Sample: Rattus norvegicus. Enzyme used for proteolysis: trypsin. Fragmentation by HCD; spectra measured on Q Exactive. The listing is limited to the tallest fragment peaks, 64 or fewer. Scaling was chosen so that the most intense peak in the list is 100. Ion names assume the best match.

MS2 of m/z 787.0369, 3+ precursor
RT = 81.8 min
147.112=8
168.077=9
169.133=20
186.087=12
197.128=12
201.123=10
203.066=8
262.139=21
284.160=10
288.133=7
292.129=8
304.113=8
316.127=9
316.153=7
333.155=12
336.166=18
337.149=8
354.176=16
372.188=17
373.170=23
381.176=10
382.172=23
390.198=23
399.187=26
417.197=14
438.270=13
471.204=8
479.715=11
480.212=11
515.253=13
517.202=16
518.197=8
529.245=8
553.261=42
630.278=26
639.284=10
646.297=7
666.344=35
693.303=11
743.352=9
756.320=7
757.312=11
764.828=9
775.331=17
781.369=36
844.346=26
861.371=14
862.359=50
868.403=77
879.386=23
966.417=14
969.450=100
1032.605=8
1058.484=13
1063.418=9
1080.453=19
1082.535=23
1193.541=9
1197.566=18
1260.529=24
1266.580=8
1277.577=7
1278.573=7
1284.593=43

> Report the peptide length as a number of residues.
Length: 21 residues.

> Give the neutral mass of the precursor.
Evaluating 3 × (m/z − 1.00728) gives 2358.089 Da.

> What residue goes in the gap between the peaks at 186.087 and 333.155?
A difference of 147.068 is observed; it matches phenylalanine (F), residue mass 147.068.

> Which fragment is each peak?
m/z 147.112: y_1
m/z 262.139: y_2
m/z 390.198: y_3
m/z 553.261: y_4
m/z 666.344: y_5
m/z 781.369: y_6
m/z 868.403: y_7
m/z 969.450: y_8
m/z 1082.535: y_9
m/z 1197.566: y_10
m/z 1284.593: y_11
m/z 186.087: b_2
m/z 333.155: b_3
m/z 879.386: b_8
m/z 639.284: b_12++
m/z 372.188: y_3-H2O
m/z 373.170: y_3-NH3
m/z 1266.580: y_11-H2O
m/z 168.077: b_2-H2O
m/z 316.127: b_3-NH3
m/z 517.202: b_5-H2O
m/z 775.331: b_7-NH3
m/z 861.371: b_8-H2O
m/z 862.359: b_8-NH3
m/z 479.715: b_9-H2O++
m/z 480.212: b_9-NH3++
m/z 1058.484: b_10-NH3
m/z 529.245: b_10-H2O++
m/z 1260.529: b_12-NH3
m/z 630.278: b_12-H2O++
m/z 169.133: int PV-CO
m/z 197.128: int PV
m/z 203.066: int SD
m/z 284.160: int SPV
m/z 292.129: int YQ
m/z 304.113: int TSD
m/z 316.153: int SDL
m/z 399.187: int PVSD
m/z 417.197: int SDLT

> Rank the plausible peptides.
QGFSDKESPVSDLTSDLYQDK [0.99]

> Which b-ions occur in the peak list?
b2, b3, b8 and b12.

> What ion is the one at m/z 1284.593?
m/z 1284.593 corresponds to y_11, i.e. the last 11 residues (SDLTSDLYQDK), charge 1+.

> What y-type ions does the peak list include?
y1, y2, y3, y4, y5, y6, y7, y8, y9, y10 and y11.